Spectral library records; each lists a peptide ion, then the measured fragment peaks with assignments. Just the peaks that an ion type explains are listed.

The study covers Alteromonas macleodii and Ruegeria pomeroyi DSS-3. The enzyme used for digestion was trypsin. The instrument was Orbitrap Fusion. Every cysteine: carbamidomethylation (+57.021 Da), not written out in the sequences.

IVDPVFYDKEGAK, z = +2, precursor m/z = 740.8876
159.076(69) int EG-CO
169.133(808) int PV-CO
185.092(180) int DP-CO
185.165(916) a2
187.071(81) int EG
197.128(639) int PV
201.123(66) y2-NH3
213.087(209) int DP
213.160(358) b2
218.150(89) y2
244.129(81) int DK
275.172(155) y3
312.155(348) int VDP
328.187(251) b3
386.204(79) y4-H2O
404.213(140) y4
425.243(81) b4
459.222(80) int DPVF
479.236(113) y8 2+
528.773(86) y9 2+
532.310(330) y5
577.297(609) y10 2+
622.285(109) int PVFYD
634.811(199) y11 2+
647.335(255) y6
810.398(506) y7
957.466(999) y8
1056.537(232) y9
1153.589(625) y10
1268.613(344) y11
1269.616(362) y11 13C
Estimated confidence: 0.99

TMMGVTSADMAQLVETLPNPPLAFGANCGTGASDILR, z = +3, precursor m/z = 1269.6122
157.097(19) int GV
175.119(71) y1
184.108(38) int PN-CO
205.100(52) a2
212.103(144) int PN
233.095(70) b2
288.202(38) y2
308.197(72) int PPL
379.235(87) int PPLA
389.183(47) int MGVT
401.289(111) y3
421.157(19) b4
444.229(37) int MAQL
492.231(37) a5
498.308(19) y4-H2O
519.294(18) int PNPPL
520.227(56) b5
590.330(19) int PNPPLA
603.349(61) y5
731.404(82) y7
889.472(77) y9
894.374(20) b9
900.449(64) y18-NH3 2+
908.954(999) y18 2+
1014.504(156) y20 2+
1015.004(228) y20 2+ 13C
1025.423(33) b10
1049.509(76) y10
1071.044(36) y21 2+
1096.453(20) b11
1163.551(119) y11
1224.506(73) b12
1234.577(54) y12
1291.606(211) y13
1319.567(32) b13-H2O
1337.588(75) b13
1418.631(19) b14-H2O
1438.675(207) y14
1509.714(113) y15
1648.739(33) b16-H2O
1719.855(123) y17
1816.905(252) y18
1930.973(28) y19
2010.951(32) y20-NH3
2028.004(313) y20
Estimated confidence: 0.99

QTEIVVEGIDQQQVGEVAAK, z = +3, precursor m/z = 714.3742
201.123(151) y2-NH3
212.103(189) b2-H2O
218.150(332) y2
230.113(195) b2
286.139(438) int VEG
289.186(480) y3
341.145(220) b3-H2O
342.127(147) b3-NH3
357.175(158) int IDQ
359.155(290) b3
388.255(356) y4
454.229(258) b4-H2O
455.214(343) b4-NH3
472.241(274) b4
553.298(276) b5-H2O
554.286(230) b5-NH3
571.311(315) b5
574.319(999) y6
652.371(155) b6-H2O
673.387(624) y7
784.420(308) y8-NH3
801.446(321) y8
838.428(152) b8-H2O
856.440(197) b8
912.479(208) y9-NH3
929.503(192) y9
1172.587(214) y11
Estimated confidence: 0.99

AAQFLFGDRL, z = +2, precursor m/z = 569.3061
200.103(130) int AQ
233.164(90) int FL-CO
243.146(32) a3
248.139(97) int QF-CO
261.159(90) int FL
271.140(378) b3
271.175(48) y2-NH3
276.134(71) int QF
288.203(237) y2
304.162(26) y5 2+
329.156(25) int GDR
347.169(123) int AQF
389.218(50) int QFL
390.215(55) a4
403.230(63) y3
418.207(90) b4
443.226(58) y4-NH3
460.251(443) y4
476.223(31) int FGDR
489.264(150) y8-H2O 2+
589.312(30) y5-H2O
590.293(80) y5-NH3
607.319(999) y5
703.377(22) y6-NH3
720.402(604) y6
867.471(668) y7
978.507(88) y8-NH3
995.528(106) y8
Estimated confidence: 0.99

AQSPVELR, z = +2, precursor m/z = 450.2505
157.097(58) int SP-CO
158.091(59) y1-NH3
169.133(76) int PV-CO
172.108(40) a2
175.119(319) y1
183.076(388) b2-NH3
185.092(49) int SP
197.128(53) int PV
200.103(493) b2
201.123(58) int VE-CO
229.118(73) int VE
270.107(57) b3-NH3
271.176(42) y2-NH3
287.134(119) b3
288.203(389) y2
307.187(209) y5 2+
326.171(72) int PVE
341.697(71) y6-H2O 2+
417.246(151) y3
516.314(165) y4
596.341(37) y5-NH3
613.366(693) y5
682.388(70) y6-H2O
683.376(63) y6-NH3
700.397(999) y6
811.430(109) y7-NH3
Estimated confidence: 0.99